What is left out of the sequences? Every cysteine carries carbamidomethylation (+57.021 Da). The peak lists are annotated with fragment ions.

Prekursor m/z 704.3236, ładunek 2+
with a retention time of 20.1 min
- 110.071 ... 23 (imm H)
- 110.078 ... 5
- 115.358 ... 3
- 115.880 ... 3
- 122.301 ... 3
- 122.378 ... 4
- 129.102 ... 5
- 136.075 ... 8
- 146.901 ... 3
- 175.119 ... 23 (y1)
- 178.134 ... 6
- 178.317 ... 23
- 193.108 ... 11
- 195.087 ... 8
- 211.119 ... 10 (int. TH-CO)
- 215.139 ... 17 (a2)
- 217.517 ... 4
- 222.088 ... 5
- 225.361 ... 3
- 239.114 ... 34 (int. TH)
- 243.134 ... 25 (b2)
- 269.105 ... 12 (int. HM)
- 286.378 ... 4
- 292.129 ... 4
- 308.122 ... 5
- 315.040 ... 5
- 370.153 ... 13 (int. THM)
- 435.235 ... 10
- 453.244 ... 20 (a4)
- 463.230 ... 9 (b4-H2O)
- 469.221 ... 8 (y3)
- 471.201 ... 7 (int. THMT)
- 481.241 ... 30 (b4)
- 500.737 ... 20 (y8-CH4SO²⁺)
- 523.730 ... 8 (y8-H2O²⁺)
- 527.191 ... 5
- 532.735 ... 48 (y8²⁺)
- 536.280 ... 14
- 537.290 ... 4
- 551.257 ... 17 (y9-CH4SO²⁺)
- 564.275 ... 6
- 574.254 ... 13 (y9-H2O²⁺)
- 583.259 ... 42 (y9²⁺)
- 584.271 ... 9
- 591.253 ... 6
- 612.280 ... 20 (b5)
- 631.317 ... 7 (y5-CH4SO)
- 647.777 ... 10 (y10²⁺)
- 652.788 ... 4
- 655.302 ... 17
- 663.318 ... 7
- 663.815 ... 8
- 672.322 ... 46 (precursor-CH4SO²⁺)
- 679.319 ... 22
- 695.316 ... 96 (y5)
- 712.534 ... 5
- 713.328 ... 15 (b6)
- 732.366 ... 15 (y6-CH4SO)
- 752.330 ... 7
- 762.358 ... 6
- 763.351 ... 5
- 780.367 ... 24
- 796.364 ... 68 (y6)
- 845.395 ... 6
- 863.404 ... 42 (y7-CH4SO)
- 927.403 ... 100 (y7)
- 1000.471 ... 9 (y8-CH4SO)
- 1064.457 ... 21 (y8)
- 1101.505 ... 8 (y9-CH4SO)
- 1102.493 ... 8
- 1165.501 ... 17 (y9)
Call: LETHMTPEM(+15.99)FR
Match probability: 0.99
PTMs: oxidation on M9
Molecular formula: C60H94N16O19S2
Theoretical neutral mass: 1406.6323 Da
Precursor error: +0.3 ppm
Share of listed intensity explained: 75%
Backbone bonds with an ion: 8 of 10
Source protein: ATP-dependent RNA helicase A (DHX9, Q08211)
Protein positions: 785-795
Protein's organism: Homo sapiens
Observed mass: 1406.633 Da
Order not fixed by the main ion series: P7-E8, M9-F10

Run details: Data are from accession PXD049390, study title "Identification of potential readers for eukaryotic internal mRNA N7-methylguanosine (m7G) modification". The sample was prepared from Homo sapiens. Digestion: trypsin. MS instrument: Orbitrap Fusion Lumos.